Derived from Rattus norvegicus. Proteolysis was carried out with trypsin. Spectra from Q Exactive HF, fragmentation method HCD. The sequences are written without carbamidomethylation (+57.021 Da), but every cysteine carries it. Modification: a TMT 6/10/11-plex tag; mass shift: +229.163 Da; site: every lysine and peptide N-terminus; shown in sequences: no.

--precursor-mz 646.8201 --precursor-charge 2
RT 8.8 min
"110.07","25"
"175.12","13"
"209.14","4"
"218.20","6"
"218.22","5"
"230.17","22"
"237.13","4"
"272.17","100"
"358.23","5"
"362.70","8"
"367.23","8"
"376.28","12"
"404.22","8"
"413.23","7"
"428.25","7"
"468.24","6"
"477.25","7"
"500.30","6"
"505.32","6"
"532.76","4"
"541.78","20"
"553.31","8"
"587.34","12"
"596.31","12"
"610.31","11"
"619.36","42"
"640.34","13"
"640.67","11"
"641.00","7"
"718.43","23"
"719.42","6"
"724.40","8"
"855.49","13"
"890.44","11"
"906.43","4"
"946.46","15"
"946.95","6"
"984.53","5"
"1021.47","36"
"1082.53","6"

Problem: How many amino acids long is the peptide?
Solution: Length: 8 residues.

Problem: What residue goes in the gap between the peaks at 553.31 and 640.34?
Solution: With a residue mass of 87.03, serine (S) matches the gap of 87.03.

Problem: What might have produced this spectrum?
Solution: HWSHEDPR [99%]

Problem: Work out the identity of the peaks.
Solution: 175.12 is y1 +R; 272.17 is y2 +P; 367.23 is b1 +H; 553.31 is b2 +W; 640.34 is b3 +S; 906.43 is b5 +HE; 1021.47 is b6 +D; 110.07 is imm(H); 230.17 is tag ion
Looks chimeric with: GAAASHTQEHVNEK, charge 3, m/z 646.35; its peaks: 358.23 is b2; 376.28 is y1; 500.30 is b4; 505.32 is y2; 587.34 is b5; 619.36 is y3; 718.43 is y4; 724.40 is b6; 855.49 is y5; 984.53 is y6